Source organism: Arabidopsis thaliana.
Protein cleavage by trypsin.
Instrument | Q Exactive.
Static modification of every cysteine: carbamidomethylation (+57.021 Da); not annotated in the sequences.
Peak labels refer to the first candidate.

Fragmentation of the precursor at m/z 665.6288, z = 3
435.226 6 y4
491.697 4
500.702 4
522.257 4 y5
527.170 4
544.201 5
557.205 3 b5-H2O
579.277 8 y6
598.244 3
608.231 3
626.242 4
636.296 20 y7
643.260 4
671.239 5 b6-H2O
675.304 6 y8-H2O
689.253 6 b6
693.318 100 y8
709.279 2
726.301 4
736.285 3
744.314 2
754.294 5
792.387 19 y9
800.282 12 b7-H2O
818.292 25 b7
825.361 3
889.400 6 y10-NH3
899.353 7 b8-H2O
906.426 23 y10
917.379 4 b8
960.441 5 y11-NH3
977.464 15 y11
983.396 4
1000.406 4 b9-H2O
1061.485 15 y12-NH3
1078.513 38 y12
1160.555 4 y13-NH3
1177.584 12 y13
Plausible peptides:
* (fo)-M(ox)VGENNEVTANVGGGSSSNK (50%)
* none of these (50%)